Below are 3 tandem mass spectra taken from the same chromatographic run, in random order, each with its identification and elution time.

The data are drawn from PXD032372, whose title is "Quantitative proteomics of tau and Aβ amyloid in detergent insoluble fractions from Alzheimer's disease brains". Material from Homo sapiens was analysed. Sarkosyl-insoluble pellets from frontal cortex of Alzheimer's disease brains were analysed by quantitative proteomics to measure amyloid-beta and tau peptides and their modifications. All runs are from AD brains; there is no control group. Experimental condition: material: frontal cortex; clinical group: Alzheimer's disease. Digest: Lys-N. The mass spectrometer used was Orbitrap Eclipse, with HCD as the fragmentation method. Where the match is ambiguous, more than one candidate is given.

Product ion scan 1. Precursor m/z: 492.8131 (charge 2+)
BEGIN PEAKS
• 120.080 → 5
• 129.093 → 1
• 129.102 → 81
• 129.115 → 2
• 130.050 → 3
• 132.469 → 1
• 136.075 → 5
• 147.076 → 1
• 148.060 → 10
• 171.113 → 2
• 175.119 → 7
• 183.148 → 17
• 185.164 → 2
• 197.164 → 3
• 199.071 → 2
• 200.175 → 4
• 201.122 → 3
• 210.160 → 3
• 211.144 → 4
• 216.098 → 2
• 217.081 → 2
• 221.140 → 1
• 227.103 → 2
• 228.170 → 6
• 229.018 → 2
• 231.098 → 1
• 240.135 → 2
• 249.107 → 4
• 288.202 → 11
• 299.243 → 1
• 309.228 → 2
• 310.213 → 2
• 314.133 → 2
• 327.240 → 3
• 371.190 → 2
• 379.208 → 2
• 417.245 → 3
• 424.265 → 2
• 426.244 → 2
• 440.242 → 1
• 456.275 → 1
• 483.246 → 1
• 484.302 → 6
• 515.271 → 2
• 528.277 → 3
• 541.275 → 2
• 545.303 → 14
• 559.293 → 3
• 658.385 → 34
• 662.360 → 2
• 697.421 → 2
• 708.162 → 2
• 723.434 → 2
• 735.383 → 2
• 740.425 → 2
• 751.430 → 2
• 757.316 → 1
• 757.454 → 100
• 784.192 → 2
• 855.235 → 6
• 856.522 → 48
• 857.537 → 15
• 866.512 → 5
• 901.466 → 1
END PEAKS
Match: KVVLQELR 90%
Ions assigned:
757.45 y6
856.52 y7
658.39 y5
545.30 y4
288.20 y2
175.12 y1
228.17 b2
484.30 prec-NH3(2+)
211.14 b2-NH3
200.18 a2
417.25 y3
327.24 b3
528.28 y4-NH3
210.16 b2-H2O
740.43 y6-NH3
309.23 b3-H2O
310.21 b3-NH3
129.12 Imm-R
371.19 int. LQE
697.42 b6
299.24 a3
tR = 34.3 min

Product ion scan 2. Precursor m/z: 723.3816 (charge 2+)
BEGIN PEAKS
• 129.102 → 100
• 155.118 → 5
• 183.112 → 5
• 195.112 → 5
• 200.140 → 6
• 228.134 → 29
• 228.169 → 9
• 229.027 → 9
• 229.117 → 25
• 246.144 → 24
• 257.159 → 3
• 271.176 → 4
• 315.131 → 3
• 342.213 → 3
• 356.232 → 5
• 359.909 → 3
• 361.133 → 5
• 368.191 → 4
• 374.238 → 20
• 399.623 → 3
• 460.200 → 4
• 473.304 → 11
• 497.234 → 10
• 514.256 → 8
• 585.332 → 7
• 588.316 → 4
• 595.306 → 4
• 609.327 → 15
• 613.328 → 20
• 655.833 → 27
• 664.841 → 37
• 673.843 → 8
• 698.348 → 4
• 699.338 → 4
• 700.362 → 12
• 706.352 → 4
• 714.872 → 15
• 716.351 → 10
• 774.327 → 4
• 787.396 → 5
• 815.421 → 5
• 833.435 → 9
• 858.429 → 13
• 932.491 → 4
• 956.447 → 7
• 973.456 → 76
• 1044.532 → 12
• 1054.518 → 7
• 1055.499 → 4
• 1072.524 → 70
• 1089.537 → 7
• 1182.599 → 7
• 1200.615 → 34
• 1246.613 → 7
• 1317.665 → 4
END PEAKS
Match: KAANEVSSADVKQV 99%
Ions assigned:
973.46 b10
1072.52 b11
664.84 b13(2+)
1200.62 b12
228.13 y2-H2O
655.83 b13-H2O(2+)
229.12 y2-NH3
246.14 y2
613.33 b6
374.24 y3
714.87 prec-NH3(2+)
858.43 b9
1044.53 y10-NH3
700.36 b7
473.30 y4
497.23 b5-NH3
833.44 y8
228.17 int. VK
514.26 b5
1182.60 b12-H2O
585.33 a6
1054.52 b11-H2O
1246.61 y12
200.14 b2
787.40 b8
183.11 b2-NH3
815.42 y8-H2O
361.13 int. SSAD
1317.67 y13
368.19 b4-NH3
932.49 y9
271.18 b3
1055.50 b11-NH3
315.13 int. ANE
257.16 int. KQ
tR = 27.0 min

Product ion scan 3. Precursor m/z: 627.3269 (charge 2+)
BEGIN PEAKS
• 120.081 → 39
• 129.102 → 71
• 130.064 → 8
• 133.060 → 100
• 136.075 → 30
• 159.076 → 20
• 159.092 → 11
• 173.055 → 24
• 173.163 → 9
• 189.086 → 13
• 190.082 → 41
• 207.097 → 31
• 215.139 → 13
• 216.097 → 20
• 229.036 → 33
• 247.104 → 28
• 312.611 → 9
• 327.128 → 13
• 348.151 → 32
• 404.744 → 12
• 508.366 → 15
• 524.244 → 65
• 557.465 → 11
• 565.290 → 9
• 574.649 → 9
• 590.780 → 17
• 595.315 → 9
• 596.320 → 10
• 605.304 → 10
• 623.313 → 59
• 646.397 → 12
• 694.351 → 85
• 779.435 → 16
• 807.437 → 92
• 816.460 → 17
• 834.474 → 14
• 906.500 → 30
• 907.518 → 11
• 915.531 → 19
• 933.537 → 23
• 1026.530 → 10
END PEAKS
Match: [Acetyl]-SSGIHVALVTGGN 99%
Ions assigned:
133.06 y1
807.44 b8
694.35 b7
524.24 b5
623.31 b6
190.08 y2
348.15 y4
906.50 b9
247.10 y3
173.06 y2-NH3
216.10 int. TGG
159.08 int. TG
779.44 a8
189.09 a2
605.30 b6-H2O
595.32 a6
tR = 81.7 min